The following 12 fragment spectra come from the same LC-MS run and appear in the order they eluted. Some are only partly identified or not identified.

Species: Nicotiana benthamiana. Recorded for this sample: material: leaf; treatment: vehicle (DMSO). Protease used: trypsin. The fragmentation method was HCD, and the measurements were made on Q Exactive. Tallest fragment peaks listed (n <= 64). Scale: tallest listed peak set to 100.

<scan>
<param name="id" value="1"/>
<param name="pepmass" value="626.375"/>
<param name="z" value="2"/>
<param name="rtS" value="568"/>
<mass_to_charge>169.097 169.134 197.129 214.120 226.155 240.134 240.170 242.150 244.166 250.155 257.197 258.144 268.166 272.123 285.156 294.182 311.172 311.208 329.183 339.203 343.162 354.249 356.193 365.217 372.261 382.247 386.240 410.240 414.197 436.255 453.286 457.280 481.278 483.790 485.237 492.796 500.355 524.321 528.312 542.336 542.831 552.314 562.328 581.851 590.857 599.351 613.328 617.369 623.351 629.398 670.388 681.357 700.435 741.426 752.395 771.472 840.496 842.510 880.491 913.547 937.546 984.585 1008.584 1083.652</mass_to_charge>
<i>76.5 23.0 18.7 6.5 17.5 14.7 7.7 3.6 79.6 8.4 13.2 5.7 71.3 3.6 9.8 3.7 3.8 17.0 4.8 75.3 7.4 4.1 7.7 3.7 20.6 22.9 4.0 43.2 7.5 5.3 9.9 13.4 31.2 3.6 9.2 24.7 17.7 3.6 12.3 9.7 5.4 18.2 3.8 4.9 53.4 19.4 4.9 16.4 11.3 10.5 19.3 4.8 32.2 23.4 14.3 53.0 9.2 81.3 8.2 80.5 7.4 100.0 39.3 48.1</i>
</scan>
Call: unknown

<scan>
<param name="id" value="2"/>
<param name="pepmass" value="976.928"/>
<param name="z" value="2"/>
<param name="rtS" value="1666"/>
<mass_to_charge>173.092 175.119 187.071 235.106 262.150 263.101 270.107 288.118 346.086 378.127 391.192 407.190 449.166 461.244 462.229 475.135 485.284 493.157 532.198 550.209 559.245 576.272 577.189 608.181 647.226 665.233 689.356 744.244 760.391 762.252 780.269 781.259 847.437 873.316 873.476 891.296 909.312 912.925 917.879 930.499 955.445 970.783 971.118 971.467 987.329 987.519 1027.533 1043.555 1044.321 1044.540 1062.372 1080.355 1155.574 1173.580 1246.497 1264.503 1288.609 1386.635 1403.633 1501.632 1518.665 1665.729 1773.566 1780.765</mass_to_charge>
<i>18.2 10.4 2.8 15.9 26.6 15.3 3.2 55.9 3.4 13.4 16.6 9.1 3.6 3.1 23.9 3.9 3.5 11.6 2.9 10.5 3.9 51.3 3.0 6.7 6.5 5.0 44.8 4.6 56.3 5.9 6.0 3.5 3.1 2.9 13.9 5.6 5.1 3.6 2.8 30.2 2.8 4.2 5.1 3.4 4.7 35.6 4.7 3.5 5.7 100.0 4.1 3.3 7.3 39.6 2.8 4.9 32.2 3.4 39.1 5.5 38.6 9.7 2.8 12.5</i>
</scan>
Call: TADFDDDEGGGLALNAQ[Deamidated]SR 0.99
Matched intensity: 89%
Stretches of unproven order: T1-A2
Labelled peaks: y_1 = 175.119; y_2 = 262.150; y_3 = 391.192; y_4 = 462.229; y_5 = 576.272; y_6 = 689.356; y_7 = 760.391; y_8 = 873.476; y_9 = 930.499; y_10 = 987.519; y_11 = 1044.540; y_12 = 1173.580; y_13 = 1288.609; y_14 = 1403.633; y_15 = 1518.665; y_16 = 1665.729; y_17 = 1780.765; b_2 = 173.092; b_3 = 288.118; b_5 = 550.209; b_6 = 665.233; b_7 = 780.269; b_8 = 909.312; b_13 = 1264.503; y_5-NH3 = 559.245; y_12-H2O = 1155.574; y_15-NH3 = 1501.632; y_18-NH3²⁺ = 917.879; b_3-H2O = 270.107; b_5-H2O = 532.198; b_6-H2O = 647.226; b_7-H2O = 762.252; b_8-H2O = 891.296; internal AD = 187.071; internal DF-CO = 235.106; internal DF = 263.101; internal DDD = 346.086; internal DFD = 378.127; internal ADFD = 449.166; internal DFDD = 493.157

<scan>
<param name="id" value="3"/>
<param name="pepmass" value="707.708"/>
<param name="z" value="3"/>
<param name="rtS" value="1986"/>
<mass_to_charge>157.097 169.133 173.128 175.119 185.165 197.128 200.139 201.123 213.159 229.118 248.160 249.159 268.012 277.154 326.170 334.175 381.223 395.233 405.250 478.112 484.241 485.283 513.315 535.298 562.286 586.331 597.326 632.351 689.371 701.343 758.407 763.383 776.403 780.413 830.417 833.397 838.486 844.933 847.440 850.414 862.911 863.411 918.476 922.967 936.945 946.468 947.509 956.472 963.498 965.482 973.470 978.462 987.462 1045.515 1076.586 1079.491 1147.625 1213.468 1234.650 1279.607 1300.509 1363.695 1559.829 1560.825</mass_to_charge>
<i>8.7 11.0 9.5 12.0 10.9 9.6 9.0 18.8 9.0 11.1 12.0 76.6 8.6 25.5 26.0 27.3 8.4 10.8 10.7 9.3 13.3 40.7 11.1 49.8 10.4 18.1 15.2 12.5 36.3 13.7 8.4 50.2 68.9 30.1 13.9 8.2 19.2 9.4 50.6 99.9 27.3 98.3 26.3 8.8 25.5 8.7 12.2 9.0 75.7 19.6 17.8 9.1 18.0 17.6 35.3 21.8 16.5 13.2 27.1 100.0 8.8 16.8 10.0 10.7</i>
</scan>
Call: LYGVEPVESAILSGGNPGPHK 0.75
Labelled peaks: y_3 = 381.223; y_5 = 535.298; y_8 = 763.383; y_9 = 850.414; y_10 = 963.498; y_11 = 1076.586; y_12 = 1147.625; y_13 = 1234.650; y_14 = 1363.695; y_16²⁺ = 780.413; y_17²⁺ = 844.933; b_2 = 277.154; b_3 = 334.175; b_5 = 562.286; b_7 = 758.407; b_10 = 1045.515; y_10-NH3 = 946.468; b_9-H2O = 956.472; a_2 = 249.159; internal GV = 157.097; internal PV-CO = 169.133; internal LS-CO = 173.128; internal PV = 197.128; internal LS = 201.123; internal VE = 229.118; internal VEP = 326.170; internal PVESA = 484.241; internal PVESAI = 597.326

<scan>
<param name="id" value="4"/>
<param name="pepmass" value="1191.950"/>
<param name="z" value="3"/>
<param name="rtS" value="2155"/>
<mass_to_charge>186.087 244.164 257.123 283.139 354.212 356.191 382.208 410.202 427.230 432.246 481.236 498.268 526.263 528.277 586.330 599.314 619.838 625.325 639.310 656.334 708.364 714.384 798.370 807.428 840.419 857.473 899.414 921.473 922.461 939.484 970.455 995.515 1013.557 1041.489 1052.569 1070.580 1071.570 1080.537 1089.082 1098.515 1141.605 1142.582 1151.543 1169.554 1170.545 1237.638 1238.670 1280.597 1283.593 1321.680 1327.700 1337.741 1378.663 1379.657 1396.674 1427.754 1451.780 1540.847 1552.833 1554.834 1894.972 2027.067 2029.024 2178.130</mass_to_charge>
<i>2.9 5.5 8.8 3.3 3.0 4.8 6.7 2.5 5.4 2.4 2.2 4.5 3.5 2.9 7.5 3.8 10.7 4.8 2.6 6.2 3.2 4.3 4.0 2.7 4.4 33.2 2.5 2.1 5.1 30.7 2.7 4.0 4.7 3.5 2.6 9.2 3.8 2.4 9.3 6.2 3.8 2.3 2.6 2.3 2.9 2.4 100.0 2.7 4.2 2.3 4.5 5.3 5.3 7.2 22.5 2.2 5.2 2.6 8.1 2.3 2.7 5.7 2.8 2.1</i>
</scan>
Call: NAAVAAAN[Deamidated]GGANAANFPSVGANVTNVPAGGVPSGAIPTPK at M+1 0.45; or NAAVAAANGGANAANFPSVGANVTNVPAGGVPSGAIPTPK at M+2 0.15
Labelled peaks under the best match: y_2 = 244.164; b_2 = 186.087; b_3 = 257.123; b_4 = 356.191; b_5 = 427.230; b_6 = 498.268; b_10 = 798.370; b_5-NH3 = 410.202; b_6-NH3 = 481.236

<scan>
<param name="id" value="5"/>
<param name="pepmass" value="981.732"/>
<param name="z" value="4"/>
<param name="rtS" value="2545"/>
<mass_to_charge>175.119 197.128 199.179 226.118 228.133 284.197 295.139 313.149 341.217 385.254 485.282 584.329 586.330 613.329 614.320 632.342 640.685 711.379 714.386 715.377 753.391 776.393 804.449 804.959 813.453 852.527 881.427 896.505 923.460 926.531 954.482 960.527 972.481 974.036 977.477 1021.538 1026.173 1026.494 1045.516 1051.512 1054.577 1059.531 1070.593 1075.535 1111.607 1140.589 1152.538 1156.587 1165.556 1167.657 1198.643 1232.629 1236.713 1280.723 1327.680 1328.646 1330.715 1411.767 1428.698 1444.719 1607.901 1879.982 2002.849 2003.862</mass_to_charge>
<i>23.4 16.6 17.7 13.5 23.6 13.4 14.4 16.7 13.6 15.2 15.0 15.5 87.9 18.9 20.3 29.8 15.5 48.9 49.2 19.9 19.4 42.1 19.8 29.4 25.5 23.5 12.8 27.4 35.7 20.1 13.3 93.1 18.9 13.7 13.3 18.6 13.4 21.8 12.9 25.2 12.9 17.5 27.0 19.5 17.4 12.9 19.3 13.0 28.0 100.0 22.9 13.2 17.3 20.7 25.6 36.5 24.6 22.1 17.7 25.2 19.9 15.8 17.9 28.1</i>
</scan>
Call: VREDLYFQNYMNDENAPGGTPVMLPSMPIEKPLR at M+2 0.85
Matched intensity: 40%
Stretches of unproven order: V1-L5, Y10-A16, P17-T20, P21-V22, S26-M27, P28-K31, P32-L33
Labelled peaks: y_1 = 175.119; y_3 = 385.254; y_7 = 852.527; y_9 = 1070.593; y_10 = 1167.657; y_10²⁺ = 584.329; y_11 = 1280.723; y_12 = 1411.767; y_14 = 1607.901; y_14²⁺ = 804.449; y_18²⁺ = 960.527; y_18³⁺ = 640.685; b_5 = 613.329; b_6 = 776.393; b_7 = 923.460; b_8 = 1051.512; b_9 = 1165.556; b_16 = 2002.849; internal APG = 226.118; internal PGGT = 313.149; b_16 isotope = 2003.862

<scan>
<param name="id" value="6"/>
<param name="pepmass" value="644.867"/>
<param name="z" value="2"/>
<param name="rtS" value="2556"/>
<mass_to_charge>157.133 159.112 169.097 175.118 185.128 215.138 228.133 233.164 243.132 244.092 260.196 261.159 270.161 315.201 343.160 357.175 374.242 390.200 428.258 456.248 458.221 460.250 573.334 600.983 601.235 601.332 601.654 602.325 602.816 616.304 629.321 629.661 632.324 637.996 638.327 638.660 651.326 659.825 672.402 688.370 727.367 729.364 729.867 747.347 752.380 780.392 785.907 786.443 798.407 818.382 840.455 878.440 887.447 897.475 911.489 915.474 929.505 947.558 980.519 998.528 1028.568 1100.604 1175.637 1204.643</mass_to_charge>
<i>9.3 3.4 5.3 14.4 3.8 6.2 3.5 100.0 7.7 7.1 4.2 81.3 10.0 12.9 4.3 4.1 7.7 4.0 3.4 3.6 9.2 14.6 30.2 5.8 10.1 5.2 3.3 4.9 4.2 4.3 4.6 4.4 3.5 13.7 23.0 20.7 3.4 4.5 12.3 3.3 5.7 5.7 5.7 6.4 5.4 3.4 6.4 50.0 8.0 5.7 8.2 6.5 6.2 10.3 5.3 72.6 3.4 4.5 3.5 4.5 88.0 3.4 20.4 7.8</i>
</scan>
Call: IFLENVIRDAV 0.99
Matched intensity: 54%
Stretches of unproven order: R8-D9, A10-V11
Labelled peaks: y_4 = 460.250; y_5 = 573.334; y_6 = 672.402; y_7 = 786.443; y_9 = 1028.568; y_10 = 1175.637; b_2 = 261.159; b_3 = 374.242; b_9 = 1100.604; y_8-H2O = 897.475; a_2 = 233.164; internal LE-CO = 215.138; internal LE = 243.132; internal EN = 244.092; internal ENV = 343.160; internal LEN = 357.175; internal FLE = 390.200

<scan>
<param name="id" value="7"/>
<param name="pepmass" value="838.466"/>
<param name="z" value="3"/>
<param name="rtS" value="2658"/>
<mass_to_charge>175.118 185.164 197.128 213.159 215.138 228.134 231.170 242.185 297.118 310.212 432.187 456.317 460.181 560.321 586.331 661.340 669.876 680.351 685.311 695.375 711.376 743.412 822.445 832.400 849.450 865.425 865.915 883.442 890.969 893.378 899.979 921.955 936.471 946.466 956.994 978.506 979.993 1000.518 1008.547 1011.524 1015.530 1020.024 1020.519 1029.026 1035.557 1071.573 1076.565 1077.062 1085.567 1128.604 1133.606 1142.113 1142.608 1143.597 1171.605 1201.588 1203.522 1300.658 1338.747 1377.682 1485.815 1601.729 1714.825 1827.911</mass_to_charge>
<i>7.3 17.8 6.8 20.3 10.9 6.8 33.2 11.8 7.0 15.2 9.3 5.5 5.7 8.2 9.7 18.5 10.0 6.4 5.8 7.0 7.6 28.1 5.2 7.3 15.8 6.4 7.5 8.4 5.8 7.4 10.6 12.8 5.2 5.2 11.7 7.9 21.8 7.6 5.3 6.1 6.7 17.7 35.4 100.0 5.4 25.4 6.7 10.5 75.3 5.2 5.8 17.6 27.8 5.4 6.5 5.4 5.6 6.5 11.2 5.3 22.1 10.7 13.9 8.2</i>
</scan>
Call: ITIKPQTDRWVFPDTNSGIIVL 0.99
Matched intensity: 62%
Stretches of unproven order: I1-T2, I3-K4, P5-V11, P13-D14, V21-L22
Labelled peaks: y_2 = 231.170; b_2 = 215.138; b_4 = 456.317; b_11 = 1338.747; b_11²⁺ = 669.876; b_12 = 1485.815; b_12²⁺ = 743.412; b_14²⁺ = 849.450; b_15²⁺ = 899.979; b_16²⁺ = 956.994; b_17²⁺ = 1000.518; b_18²⁺ = 1029.026; b_19²⁺ = 1085.567; b_20²⁺ = 1142.113; y_2-H2O = 213.159; y_10-NH3 = 1011.524; b_2-H2O = 197.128; b_3-H2O = 310.212; b_15-H2O²⁺ = 890.969; b_18-H2O²⁺ = 1020.024; b_18-NH3²⁺ = 1020.519; b_19-H2O²⁺ = 1076.565; b_19-NH3²⁺ = 1077.062; b_20-NH3²⁺ = 1133.606; internal IK = 242.185; b_20²⁺ isotope = 1142.608

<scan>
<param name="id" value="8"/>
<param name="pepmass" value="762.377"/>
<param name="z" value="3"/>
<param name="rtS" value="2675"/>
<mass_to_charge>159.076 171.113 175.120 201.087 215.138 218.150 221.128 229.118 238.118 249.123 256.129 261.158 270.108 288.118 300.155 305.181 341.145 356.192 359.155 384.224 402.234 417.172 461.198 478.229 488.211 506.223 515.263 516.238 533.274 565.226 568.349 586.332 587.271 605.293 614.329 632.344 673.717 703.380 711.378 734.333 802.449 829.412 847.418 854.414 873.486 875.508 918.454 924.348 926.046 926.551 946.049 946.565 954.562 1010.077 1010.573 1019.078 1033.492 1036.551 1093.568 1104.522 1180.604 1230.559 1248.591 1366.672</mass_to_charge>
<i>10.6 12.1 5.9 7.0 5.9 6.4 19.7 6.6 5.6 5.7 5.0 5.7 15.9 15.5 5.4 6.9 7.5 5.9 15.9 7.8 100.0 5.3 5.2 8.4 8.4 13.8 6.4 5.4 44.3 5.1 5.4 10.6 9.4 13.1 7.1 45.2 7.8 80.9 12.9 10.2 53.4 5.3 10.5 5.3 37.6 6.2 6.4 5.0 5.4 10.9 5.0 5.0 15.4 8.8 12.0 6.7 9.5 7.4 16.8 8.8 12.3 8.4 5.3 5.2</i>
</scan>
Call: ASEAFVELADASGYAVAVMPSAK at M+1 0.99
Matched intensity: 76%
Stretches of unproven order: A1-S2, A22-K23
Labelled peaks: y_2 = 218.150; y_3 = 305.181; y_4 = 402.234; y_5 = 533.274; y_6 = 632.344; y_7 = 703.380; y_8 = 802.449; y_9 = 873.486; y_10 = 1036.551; y_11 = 1093.568; y_12 = 1180.604; y_14 = 1366.672; b_2 = 159.076; b_3 = 288.118; b_4 = 359.155; b_5 = 506.223; b_6 = 605.293; b_7 = 734.333; b_8 = 847.418; b_9 = 918.454; b_10 = 1033.492; b_11 = 1104.522; y_4-H2O = 384.224; y_5-H2O = 515.263; y_6-H2O = 614.329; b_3-H2O = 270.108; b_4-H2O = 341.145; b_5-H2O = 488.211; b_8-H2O = 829.412; b_13-H2O = 1230.559; a_5 = 478.229; internal AV = 171.113; internal EA = 201.087; internal VE = 229.118; internal PSA-H2O = 238.118; internal PSA = 256.129; internal LAD = 300.155

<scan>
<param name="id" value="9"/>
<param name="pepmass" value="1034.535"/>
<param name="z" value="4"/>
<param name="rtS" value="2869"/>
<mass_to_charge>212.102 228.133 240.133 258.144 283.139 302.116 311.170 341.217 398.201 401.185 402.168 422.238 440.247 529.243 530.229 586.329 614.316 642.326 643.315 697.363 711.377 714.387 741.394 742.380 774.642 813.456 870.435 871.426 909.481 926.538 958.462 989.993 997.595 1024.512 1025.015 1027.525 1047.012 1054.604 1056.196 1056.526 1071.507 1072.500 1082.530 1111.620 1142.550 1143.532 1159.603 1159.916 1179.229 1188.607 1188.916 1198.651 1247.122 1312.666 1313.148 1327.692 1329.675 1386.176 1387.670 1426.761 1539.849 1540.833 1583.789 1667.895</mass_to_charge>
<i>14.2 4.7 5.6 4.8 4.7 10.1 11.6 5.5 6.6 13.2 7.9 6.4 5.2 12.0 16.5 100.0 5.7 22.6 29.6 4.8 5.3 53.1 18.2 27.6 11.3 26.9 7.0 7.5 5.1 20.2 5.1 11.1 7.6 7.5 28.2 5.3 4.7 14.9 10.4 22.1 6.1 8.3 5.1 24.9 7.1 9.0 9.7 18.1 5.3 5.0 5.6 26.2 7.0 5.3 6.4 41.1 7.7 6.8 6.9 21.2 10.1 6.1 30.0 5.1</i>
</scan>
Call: VASISLSPNVPGQIFMGLMVNPPKPGDISYDQYVRESK at M+1 0.85
Matched intensity: 17%
Stretches of unproven order: V1-S3, I4-L6, P8-V10, P11-I14, G17-V20, P22-D27, I28-Y30, Q32-K38
Labelled peaks: y_7 = 909.481; y_8 = 1024.512; y_11 = 1387.670; y_17²⁺ = 989.993; y_18²⁺ = 1047.012; y_22²⁺ = 1247.122; y_23²⁺ = 1312.666; y_24²⁺ = 1386.176; y_28²⁺ = 1583.789; y_28³⁺ = 1056.196; y_31³⁺ = 1159.603; y_32³⁺ = 1188.607; b_3 = 258.144; b_3-H2O = 240.133; b_5-H2O = 440.247; y_28³⁺ isotope = 1056.526

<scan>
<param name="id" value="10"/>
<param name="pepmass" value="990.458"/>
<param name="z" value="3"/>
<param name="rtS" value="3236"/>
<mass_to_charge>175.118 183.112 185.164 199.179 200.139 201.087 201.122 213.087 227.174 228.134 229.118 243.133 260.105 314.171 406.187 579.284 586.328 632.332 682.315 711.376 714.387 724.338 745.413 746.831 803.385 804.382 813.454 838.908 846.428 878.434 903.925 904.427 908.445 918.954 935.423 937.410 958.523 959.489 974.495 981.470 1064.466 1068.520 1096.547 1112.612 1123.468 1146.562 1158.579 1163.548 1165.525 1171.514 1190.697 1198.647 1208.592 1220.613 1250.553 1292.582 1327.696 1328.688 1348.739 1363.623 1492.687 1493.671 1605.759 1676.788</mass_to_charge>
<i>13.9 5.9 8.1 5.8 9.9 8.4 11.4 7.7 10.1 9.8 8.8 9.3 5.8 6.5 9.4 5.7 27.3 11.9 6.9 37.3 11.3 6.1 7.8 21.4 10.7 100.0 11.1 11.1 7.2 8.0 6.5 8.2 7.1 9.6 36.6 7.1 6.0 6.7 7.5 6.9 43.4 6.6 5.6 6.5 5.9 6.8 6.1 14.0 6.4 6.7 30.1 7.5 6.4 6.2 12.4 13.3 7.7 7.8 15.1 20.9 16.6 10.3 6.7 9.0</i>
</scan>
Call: DMSQADFGRLEIELAEVEMPGLMAC[Carbamidomethyl]R at M+1 0.90
Matched intensity: 49%
Stretches of unproven order: D1-E11, P20-M23, A24-C25
Labelled peaks: y_1 = 175.118; y_3 = 406.187; y_7 = 804.382; y_8 = 935.423; y_9 = 1064.466; y_10 = 1163.548; y_11 = 1292.582; b_11 = 1250.553; b_12 = 1363.623; b_12²⁺ = 682.315; b_13 = 1492.687; b_13²⁺ = 746.831; b_14 = 1605.759; b_14²⁺ = 803.385; b_15 = 1676.788; b_15²⁺ = 838.908; internal AE = 201.087; internal EV-CO = 201.122; internal EV = 229.118; internal LE = 243.133; internal ELA = 314.171

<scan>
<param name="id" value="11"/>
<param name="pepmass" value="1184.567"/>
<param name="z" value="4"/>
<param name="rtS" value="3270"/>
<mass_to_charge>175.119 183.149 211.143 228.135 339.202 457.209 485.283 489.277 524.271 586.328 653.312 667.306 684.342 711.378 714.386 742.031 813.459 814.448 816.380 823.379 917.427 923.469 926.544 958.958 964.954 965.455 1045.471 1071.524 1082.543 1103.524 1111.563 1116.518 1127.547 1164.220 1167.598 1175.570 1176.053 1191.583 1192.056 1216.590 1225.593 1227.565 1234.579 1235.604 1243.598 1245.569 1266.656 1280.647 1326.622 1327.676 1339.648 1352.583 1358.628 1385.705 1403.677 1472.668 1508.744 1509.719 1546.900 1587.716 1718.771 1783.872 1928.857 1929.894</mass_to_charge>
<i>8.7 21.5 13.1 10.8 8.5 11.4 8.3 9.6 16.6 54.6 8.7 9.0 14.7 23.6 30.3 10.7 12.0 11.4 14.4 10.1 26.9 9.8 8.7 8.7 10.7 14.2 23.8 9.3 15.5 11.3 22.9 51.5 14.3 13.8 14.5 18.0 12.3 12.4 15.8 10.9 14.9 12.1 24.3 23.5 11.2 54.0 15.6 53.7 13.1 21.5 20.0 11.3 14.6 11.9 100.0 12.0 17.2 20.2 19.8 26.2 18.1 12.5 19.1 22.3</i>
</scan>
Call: MDPLPEQERFELGYRDYLQSPLQPLMDNLEAQTYETFEK at M+1 0.90
Matched intensity: 50%
Stretches of unproven order: M1-L4, P5-F10, E11-S20, P21-L22, P24-L25, T36-K39
Labelled peaks: y_4 = 524.271; y_5 = 653.312; y_6 = 816.380; y_7 = 917.427; y_8 = 1045.471; y_9 = 1116.518; y_10 = 1245.569; y_11 = 1358.628; y_12 = 1472.668; y_13 = 1587.716; y_14 = 1718.771; y_16 = 1928.857; y_16²⁺ = 964.954; b_4 = 457.209; b_10 = 1243.598; b_20²⁺ = 1234.579; b_20³⁺ = 823.379; b_22²⁺ = 1339.648; b_23²⁺ = 1403.677; b_25²⁺ = 1508.744; y_10-H2O = 1227.565; b_20-H2O²⁺ = 1225.593; internal PL-CO = 183.149; internal PL = 211.143; internal NL = 228.135; internal PLQ = 339.202; internal PLMDNL = 684.342; y_16²⁺ isotope = 965.455

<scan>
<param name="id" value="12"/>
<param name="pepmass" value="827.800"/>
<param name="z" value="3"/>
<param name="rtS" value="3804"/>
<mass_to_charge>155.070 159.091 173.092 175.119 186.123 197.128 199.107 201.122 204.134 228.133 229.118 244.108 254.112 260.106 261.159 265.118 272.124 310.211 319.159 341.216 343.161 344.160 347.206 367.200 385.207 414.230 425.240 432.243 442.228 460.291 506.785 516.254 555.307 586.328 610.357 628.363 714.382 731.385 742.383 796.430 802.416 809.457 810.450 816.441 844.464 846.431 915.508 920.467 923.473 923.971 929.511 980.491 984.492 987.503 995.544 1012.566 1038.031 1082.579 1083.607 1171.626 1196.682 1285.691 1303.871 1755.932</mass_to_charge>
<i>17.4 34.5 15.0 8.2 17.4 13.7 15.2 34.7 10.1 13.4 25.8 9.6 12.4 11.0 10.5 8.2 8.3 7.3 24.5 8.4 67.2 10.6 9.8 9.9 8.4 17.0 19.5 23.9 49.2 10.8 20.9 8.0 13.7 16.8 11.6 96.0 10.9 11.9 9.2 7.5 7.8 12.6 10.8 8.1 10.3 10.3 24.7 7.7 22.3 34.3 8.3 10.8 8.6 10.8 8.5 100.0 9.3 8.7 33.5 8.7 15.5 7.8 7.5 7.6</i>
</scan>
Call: DLNVIGFGLIGWLAPSSIPVIN[Deamidated]GK 0.99
Matched intensity: 66%
Stretches of unproven order: D1-L2, G6-L9, I10-W12, S16-I18, P19-V20, G23-K24
Labelled peaks: y_2 = 204.134; y_3 = 319.159; y_4 = 432.243; y_6 = 628.363; y_9 = 915.508; y_10 = 1012.566; y_10²⁺ = 506.785; y_11 = 1083.607; y_12 = 1196.682; b_2 = 229.118; b_3 = 343.161; b_4 = 442.228; b_5 = 555.307; b_9 = 929.511; b_12 = 1285.691; y_2-H2O = 186.123; y_4-H2O = 414.230; y_10-NH3 = 995.544; b_7-NH3 = 742.383; b_11-NH3 = 1082.579; a_2 = 201.122; internal PV = 197.128; internal LN = 228.133; internal GW = 244.108; internal PSS-H2O = 254.112; internal PSS = 272.124; internal IPV = 310.211; internal GLIG = 341.216; internal PSSI = 385.207; internal PVIN[Deamidated] = 425.240; imm. W = 159.091